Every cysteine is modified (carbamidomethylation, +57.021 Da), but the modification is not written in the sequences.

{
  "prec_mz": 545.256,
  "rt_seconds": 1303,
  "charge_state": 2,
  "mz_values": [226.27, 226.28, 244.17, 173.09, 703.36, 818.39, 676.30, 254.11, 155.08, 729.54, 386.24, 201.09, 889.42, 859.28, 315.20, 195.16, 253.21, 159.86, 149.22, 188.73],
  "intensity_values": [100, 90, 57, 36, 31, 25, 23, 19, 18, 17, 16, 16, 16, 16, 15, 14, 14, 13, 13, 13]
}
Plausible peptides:
1. EAADSTEAAPK (0.99)
PTMs: none
Formula: C44H72N12O20
Theoretical neutral mass: 1088.4986 Da
Intensity explained: 41%
Backbone bonds with an ion: 6 of 10
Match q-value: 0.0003
Taxon: Chlamydomonas reinhardtii
Measured neutral mass: 1088.497 Da
Order not shown by the fragments: E1-A2, S5-E7, P10-K11
What each peak is:
m/z 244.17: y2
m/z 315.20: y3
m/z 386.24: y4
m/z 703.36: y7
m/z 818.39: y8
m/z 889.42: y9
m/z 201.09: b2
m/z 254.11: b3-H2O
m/z 173.09: a2

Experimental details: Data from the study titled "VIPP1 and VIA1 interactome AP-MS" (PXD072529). The study's record names Synechocystis sp. PCC 6803 and Chlamydomonas reinhardtii. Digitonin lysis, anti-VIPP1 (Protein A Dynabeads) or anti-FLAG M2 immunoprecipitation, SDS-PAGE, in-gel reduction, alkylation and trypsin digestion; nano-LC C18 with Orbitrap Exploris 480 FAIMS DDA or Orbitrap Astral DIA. Enzymatic digestion was performed using trypsin. Fragmentation mode: HCD.